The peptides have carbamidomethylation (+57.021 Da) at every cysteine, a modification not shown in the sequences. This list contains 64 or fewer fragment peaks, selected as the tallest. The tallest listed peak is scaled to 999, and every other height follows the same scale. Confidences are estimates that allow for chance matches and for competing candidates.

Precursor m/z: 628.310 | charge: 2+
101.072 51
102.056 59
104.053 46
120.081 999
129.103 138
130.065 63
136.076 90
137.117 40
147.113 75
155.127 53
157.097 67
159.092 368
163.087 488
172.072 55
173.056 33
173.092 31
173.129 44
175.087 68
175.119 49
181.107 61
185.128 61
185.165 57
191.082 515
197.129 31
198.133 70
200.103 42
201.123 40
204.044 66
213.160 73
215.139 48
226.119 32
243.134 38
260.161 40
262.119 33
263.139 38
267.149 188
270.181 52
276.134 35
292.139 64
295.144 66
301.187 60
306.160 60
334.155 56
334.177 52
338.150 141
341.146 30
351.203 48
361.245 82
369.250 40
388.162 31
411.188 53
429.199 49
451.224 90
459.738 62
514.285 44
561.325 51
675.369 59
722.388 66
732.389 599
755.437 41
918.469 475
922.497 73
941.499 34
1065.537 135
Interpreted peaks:
| m/z | ion |
|---|---|
| 102.06 | Imm-E |
| 120.08 | Imm-F |
| 129.10 | y1-H2O |
| 147.11 | y1 |
| 159.09 | Imm-W |
| 163.09 | a1 |
| 172.07 | internal-GN |
| 191.08 | b1 |
| 197.13 | internal-TL-H2O |
| 215.14 | internal-TL |
| 306.16 | internal-FW-CO |
| 334.16 | internal-FW |
| 338.15 | b2 |
| 361.25 | y3 |
| 451.22 | y8-NH3^2 |
| 459.74 | y8^2 |
| 561.33 | y5 |
| 675.37 | y6 |
| 732.39 | y7 |
| 918.47 | y8 |
| 1065.54 | y9 |
Putative IDs: {"[Carbamyl]-FFWGNAETLK": 0.99}
Theoretical neutral mass: 1254.6033 Da; Explained intensity: 66%; Protein: Nardilysin (NRDC, O43847); Location: 343-352; Measured neutral mass: 1254.605 Da

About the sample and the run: The biological material was derived from Homo sapiens. Experimental condition: material: cells; strain: 143B.TK- and its rho0 derivative (mixed); method: SILAC labelling, Q Exactive; silac mix: rho0 cells versus parental 143B.TK- cells. Proteins were subjected to digestion with trypsin. MS2 fragmentation method: HCD.